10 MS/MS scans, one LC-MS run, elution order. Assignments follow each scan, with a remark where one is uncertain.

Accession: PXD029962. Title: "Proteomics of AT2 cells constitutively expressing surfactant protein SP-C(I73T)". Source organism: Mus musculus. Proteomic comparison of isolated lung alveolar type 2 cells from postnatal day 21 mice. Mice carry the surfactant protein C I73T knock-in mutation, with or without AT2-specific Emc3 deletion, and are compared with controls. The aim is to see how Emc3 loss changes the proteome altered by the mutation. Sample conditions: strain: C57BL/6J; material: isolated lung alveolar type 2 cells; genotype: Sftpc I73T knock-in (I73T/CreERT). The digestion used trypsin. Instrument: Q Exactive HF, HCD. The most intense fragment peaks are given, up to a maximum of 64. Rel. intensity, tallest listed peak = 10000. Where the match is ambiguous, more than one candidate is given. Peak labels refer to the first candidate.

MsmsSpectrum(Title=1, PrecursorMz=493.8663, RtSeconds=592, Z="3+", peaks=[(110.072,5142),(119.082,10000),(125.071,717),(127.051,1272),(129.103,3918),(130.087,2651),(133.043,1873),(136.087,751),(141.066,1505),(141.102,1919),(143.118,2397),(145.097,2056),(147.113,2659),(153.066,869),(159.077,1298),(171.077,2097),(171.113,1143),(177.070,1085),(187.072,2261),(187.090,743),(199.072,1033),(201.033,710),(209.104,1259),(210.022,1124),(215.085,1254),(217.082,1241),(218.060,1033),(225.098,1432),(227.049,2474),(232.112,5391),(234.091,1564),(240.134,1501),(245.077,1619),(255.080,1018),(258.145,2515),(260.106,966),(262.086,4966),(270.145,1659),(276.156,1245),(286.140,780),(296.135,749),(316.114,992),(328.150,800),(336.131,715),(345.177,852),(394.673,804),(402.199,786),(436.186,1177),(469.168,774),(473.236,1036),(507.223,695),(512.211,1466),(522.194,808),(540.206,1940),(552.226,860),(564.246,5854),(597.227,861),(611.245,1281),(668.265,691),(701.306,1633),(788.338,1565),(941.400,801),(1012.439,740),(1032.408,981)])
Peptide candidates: unidentified

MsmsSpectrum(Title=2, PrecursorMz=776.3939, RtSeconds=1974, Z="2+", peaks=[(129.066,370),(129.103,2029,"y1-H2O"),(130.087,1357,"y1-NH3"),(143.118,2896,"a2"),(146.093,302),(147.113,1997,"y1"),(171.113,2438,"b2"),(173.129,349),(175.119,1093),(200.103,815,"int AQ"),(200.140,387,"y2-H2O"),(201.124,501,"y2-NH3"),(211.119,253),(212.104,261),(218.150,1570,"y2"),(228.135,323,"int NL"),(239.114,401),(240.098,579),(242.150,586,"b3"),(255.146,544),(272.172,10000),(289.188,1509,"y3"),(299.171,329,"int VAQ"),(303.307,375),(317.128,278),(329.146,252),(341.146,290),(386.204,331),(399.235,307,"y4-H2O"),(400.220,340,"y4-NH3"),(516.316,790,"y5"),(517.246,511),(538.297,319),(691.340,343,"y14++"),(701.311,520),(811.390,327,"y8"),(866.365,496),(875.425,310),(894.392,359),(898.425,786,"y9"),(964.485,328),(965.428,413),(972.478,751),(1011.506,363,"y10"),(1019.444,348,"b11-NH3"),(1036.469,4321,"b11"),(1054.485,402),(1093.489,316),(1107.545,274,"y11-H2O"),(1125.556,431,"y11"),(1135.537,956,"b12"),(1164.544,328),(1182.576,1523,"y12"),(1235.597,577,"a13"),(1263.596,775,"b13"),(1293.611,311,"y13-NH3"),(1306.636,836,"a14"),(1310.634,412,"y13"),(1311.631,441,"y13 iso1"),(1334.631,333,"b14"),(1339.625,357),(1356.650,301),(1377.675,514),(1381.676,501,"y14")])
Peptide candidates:
1. AVAQGNLSSADVQAAK and a sodium ion in place of a proton (+21.982 Da), position not fixed by the fragments - 90%

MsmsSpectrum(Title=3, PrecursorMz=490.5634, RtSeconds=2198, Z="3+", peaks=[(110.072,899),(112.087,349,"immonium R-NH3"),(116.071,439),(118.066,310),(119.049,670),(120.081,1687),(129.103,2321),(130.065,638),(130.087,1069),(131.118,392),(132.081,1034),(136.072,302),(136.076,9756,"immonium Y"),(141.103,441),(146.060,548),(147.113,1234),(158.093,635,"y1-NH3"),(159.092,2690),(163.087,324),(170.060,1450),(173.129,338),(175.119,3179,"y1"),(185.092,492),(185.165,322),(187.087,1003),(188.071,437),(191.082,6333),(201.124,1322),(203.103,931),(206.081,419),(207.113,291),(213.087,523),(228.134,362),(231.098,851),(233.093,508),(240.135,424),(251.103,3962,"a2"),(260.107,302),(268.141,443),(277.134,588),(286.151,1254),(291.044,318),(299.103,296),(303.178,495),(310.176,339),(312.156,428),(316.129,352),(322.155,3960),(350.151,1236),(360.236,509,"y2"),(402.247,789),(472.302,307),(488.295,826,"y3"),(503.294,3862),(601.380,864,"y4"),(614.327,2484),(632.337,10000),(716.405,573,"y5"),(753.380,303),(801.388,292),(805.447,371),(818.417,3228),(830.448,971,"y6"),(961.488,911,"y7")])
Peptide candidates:
1. DYTEMNDLQK(+57.02)R - 75%

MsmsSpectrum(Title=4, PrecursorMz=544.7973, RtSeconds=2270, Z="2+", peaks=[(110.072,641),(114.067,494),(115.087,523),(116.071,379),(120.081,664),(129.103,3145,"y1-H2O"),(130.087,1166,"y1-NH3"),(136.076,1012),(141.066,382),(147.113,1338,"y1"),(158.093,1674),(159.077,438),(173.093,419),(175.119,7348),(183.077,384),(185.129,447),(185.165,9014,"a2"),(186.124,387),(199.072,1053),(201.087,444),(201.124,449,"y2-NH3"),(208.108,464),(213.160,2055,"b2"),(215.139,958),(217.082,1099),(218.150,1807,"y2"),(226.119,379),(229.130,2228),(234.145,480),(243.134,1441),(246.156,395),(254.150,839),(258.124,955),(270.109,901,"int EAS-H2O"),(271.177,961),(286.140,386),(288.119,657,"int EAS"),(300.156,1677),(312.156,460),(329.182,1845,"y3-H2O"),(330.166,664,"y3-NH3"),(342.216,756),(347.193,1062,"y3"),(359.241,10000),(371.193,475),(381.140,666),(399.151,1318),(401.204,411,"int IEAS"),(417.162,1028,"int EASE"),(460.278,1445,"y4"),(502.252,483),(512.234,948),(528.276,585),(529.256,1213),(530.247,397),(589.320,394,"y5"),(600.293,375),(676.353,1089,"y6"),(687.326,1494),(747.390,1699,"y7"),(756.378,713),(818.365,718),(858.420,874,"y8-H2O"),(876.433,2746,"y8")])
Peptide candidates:
1. VIEASEIQ(+0.98)AK - 99%
Precursor error: +3.6 ppm

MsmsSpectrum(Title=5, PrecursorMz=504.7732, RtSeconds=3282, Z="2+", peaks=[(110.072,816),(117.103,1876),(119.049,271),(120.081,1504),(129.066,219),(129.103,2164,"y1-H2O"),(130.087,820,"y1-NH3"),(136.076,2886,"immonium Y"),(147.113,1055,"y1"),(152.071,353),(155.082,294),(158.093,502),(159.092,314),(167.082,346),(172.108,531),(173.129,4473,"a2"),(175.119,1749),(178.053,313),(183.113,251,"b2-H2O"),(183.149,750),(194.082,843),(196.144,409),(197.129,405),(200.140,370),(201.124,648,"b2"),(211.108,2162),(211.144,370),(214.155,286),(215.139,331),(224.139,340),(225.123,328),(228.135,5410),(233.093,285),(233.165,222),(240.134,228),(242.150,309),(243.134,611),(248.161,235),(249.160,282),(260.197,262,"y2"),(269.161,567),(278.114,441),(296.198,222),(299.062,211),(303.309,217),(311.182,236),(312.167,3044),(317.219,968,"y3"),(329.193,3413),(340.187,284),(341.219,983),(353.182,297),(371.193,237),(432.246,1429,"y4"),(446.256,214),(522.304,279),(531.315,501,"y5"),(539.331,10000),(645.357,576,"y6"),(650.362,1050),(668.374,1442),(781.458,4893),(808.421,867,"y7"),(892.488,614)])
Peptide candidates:
1. SLYNVN(+0.98)GLK - 98%
Precursor error: +3.1 ppm

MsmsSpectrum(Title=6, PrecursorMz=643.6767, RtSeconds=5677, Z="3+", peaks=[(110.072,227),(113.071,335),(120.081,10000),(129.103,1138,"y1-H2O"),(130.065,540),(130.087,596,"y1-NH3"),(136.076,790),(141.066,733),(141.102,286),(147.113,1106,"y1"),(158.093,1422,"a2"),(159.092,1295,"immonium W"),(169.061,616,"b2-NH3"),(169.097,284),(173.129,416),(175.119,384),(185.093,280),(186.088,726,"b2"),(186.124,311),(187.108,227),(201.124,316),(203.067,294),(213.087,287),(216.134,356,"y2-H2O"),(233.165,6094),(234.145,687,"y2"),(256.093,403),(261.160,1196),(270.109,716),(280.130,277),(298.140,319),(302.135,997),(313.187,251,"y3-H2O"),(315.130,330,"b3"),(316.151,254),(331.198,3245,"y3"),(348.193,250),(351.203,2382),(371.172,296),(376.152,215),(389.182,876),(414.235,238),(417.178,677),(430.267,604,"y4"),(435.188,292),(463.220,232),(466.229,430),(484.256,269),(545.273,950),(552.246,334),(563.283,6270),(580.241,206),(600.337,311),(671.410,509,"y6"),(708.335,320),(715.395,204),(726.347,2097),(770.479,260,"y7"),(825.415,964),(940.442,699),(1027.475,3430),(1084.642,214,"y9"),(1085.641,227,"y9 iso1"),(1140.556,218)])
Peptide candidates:
1. NAEGTWSVEK(+57.02)VIQVPSK - 65%
2. NAEGTWSVE(+57.02)KVIQVPSK - 10%

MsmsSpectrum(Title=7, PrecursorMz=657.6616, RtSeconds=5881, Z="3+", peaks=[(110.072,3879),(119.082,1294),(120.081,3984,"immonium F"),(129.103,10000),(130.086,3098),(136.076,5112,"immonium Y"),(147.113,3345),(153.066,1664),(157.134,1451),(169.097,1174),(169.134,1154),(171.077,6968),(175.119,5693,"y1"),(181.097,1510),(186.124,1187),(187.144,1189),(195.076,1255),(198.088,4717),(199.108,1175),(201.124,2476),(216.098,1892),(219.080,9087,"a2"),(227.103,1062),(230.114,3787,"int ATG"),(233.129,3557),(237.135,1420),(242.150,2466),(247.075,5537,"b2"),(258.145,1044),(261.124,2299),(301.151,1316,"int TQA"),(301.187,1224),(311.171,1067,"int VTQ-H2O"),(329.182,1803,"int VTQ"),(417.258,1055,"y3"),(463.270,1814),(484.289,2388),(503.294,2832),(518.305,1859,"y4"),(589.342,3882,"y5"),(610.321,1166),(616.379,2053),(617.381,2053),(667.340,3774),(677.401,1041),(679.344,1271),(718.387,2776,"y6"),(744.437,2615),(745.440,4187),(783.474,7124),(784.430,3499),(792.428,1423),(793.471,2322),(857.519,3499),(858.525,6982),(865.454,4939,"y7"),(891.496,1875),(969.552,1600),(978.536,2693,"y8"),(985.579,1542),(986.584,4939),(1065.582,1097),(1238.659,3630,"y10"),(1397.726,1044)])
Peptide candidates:
1. DMVTQASPYLFEATGK(+57.02)R - 75%

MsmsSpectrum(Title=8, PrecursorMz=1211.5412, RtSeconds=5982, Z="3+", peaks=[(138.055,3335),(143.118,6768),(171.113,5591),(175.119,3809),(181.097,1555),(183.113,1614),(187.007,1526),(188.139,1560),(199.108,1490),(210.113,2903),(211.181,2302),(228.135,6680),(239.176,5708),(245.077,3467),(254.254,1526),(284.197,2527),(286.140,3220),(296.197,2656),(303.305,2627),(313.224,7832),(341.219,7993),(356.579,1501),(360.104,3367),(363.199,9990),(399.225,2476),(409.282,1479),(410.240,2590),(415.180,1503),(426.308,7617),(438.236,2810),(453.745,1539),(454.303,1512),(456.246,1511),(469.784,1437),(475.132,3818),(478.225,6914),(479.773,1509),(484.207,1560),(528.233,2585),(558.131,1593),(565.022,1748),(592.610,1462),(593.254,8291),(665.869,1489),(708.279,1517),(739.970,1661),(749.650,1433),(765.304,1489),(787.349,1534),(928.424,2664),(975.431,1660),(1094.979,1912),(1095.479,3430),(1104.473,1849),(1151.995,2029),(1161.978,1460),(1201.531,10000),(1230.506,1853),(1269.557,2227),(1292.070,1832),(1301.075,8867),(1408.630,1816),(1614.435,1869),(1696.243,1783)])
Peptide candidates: unknown

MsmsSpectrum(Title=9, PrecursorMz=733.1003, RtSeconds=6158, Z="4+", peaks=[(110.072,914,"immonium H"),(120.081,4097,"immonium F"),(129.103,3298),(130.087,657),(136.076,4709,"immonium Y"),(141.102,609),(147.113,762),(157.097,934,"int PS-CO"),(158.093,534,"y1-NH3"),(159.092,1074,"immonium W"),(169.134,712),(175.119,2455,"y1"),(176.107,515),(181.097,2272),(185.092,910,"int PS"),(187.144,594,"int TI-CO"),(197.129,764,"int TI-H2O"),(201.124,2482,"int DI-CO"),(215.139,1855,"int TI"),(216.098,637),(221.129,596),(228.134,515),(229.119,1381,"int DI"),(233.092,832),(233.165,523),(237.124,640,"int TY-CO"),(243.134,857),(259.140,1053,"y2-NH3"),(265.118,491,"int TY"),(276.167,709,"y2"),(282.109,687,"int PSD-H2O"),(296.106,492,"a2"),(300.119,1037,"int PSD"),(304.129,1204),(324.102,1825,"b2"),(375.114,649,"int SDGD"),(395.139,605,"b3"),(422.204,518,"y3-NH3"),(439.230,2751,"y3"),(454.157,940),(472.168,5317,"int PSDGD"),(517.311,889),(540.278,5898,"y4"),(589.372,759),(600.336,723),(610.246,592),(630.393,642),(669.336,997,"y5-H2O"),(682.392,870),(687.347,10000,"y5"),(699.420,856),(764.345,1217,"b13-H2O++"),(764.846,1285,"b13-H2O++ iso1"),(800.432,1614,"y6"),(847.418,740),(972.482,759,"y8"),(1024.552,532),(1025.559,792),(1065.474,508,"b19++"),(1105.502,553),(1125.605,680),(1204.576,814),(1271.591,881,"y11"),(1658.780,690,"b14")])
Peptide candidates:
1. YC(+57.02)AGWADK(+57.02)IHGQTIPSDGDIFTYTR - 30%
2. YC(+57.02)AGWADKIH(+57.02)GQTIPSDGDIFTYTR - 5%

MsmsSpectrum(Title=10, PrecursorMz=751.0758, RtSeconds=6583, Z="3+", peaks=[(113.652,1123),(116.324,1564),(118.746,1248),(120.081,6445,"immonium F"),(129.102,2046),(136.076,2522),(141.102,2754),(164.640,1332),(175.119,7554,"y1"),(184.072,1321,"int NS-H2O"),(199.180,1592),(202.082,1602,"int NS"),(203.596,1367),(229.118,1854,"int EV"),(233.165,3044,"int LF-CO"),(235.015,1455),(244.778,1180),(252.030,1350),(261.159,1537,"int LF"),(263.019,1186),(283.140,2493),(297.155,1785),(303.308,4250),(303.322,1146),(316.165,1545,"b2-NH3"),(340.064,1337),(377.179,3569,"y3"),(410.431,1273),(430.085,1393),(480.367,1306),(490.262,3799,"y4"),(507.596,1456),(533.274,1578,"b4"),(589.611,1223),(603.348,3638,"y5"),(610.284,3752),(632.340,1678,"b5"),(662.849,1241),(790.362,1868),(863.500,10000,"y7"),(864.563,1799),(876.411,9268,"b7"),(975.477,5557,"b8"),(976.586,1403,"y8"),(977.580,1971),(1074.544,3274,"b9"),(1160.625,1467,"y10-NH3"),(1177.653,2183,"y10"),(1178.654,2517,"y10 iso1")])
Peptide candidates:
1. K(+57.02)FAEVEDVVNSILFLLSDR - 35%
2. KFAE(+57.02)VEDVVNSILFLLSDR - 25%
3. (+57.02)-KFAEVEDVVNSILFLLSDR - 10%